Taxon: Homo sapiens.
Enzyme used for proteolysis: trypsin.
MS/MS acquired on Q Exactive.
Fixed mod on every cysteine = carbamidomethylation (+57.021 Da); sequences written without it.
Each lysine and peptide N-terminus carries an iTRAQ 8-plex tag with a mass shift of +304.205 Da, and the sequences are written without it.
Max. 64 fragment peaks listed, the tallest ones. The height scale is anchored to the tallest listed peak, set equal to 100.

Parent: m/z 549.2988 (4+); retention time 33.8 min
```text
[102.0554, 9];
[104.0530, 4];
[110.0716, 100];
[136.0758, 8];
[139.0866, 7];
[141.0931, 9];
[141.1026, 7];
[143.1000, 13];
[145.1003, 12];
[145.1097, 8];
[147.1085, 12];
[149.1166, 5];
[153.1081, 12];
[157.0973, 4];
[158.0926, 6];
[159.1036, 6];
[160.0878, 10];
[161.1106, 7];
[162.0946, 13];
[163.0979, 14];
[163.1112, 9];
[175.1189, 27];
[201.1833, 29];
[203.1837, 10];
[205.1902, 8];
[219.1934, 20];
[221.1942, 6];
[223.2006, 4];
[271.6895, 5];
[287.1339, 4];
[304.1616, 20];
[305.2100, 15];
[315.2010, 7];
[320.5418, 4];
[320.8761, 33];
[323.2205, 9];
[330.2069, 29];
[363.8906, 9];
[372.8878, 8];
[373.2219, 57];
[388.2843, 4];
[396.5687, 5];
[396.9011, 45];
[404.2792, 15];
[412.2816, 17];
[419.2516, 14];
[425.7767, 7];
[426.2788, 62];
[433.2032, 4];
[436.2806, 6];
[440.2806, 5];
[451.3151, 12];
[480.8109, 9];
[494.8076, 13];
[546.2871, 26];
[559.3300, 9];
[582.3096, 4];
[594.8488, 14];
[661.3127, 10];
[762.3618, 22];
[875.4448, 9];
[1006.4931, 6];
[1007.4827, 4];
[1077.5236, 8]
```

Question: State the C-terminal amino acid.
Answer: R, that is, arginine.

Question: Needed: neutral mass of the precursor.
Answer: Multiplying (m/z − 1.00728) by 4 gives a neutral mass of 2193.166 Da.

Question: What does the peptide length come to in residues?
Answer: 13 residues long.

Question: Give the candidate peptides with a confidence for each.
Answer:
1. NKHEAMITDLEER [confident, 99%]

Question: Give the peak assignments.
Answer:
m/z 110.0716: imm(H)
m/z 426.2788: b2^2
m/z 373.2219: b4^3
m/z 396.9011: b5^3
m/z 330.2069: b3^3
m/z 175.1189: y1
m/z 546.2871: y4
m/z 762.3618: y6
m/z 304.1616: y2
m/z 305.2100: intact tag
m/z 419.2516: b1
m/z 594.8488: b5^2
m/z 494.8076: b3^2
m/z 661.3127: y5
m/z 875.4448: y7
m/z 559.3300: b4^2
m/z 102.0554: imm(E)
m/z 1077.5236: y9
m/z 158.0926: y1-NH3
m/z 1006.4931: y8
m/z 287.1339: y2-NH3
m/z 433.2032: y3
m/z 104.0530: imm(M)

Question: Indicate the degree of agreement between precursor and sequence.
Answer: The calculated m/z is 549.2991, so the error is -0.6 ppm.

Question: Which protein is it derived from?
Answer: Myosin-9 (MYH9, P35579), residues 1023 to 1035.

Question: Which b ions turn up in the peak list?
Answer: b1, b2, b3, b4 and b5.

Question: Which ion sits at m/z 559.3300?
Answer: At m/z 559.3300 the ion is b4^2, which denotes the first 4 residues (NKHE), charge 2+.